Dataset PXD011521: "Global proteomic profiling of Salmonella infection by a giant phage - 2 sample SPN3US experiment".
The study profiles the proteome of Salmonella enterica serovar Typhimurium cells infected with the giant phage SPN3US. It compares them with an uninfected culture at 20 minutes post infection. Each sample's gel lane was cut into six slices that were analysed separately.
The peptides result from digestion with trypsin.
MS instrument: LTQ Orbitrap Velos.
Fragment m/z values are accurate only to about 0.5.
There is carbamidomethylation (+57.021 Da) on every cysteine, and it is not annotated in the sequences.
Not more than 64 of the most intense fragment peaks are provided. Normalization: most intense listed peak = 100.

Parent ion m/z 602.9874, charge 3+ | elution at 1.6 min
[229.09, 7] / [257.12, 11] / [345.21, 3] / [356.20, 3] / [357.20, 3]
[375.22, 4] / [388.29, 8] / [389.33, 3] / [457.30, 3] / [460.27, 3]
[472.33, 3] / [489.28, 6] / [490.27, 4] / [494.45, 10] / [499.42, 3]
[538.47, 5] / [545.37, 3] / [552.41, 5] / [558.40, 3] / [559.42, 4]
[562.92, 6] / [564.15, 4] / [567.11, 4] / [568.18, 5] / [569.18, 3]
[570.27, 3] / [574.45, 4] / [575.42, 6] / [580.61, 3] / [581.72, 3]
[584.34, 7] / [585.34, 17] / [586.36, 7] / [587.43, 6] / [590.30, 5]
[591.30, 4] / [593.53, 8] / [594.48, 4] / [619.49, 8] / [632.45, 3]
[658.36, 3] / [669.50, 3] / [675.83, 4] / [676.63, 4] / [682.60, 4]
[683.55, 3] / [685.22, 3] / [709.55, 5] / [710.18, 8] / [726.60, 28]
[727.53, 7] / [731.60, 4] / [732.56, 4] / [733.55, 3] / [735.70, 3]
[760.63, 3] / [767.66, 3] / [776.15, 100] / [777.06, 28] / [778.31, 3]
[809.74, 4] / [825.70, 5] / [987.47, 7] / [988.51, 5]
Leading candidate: [+26.0157]-MVVTLIHPIAMDDGLR (85%)
Modified residues: an acetaldehyde adduct on the N-terminus
Theoretical neutral mass: 1805.9532 Da
Bonds covered: 7 of 15
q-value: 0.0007
Precursor neutral mass: 1805.940 Da
Residues the ladder does not order: M1-V2, I6-H7, P8-D12, G14-R16
Explained peaks:
[229.09, 7] unknown / [257.12, 11] b2 / [345.21, 3] y3 / [356.20, 3] b3 / [357.20, 3] unknown
[375.22, 4] unknown / [388.29, 8] unknown / [389.33, 3] unknown / [457.30, 3] b4 / [460.27, 3] y4
[472.33, 3] unknown / [489.28, 6] unknown / [490.27, 4] unknown / [494.45, 10] y9^2 / [499.42, 3] unknown
[538.47, 5] unknown / [545.37, 3] unknown / [552.41, 5] unknown / [558.40, 3] unknown / [559.42, 4] unknown
[562.92, 6] unknown / [564.15, 4] unknown / [567.11, 4] unknown / [568.18, 5] unknown / [569.18, 3] unknown
[570.27, 3] b5 / [574.45, 4] unknown / [575.42, 6] unknown / [580.61, 3] unknown / [581.72, 3] unknown
[584.34, 7] unknown / [585.34, 17] unknown / [586.36, 7] unknown / [587.43, 6] unknown / [590.30, 5] unknown
[591.30, 4] unknown / [593.53, 8] unknown / [594.48, 4] unknown / [619.49, 8] unknown / [632.45, 3] unknown
[658.36, 3] unknown / [669.50, 3] unknown / [675.83, 4] unknown / [676.63, 4] unknown / [682.60, 4] unknown
[683.55, 3] unknown / [685.22, 3] unknown / [709.55, 5] unknown / [710.18, 8] unknown / [726.60, 28] y13^2
[727.53, 7] unknown / [731.60, 4] unknown / [732.56, 4] unknown / [733.55, 3] unknown / [735.70, 3] unknown
[760.63, 3] unknown / [767.66, 3] unknown / [776.15, 100] y14^2 / [777.06, 28] unknown / [778.31, 3] unknown
[809.74, 4] unknown / [825.70, 5] unknown / [987.47, 7] y9 / [988.51, 5] y9 M+1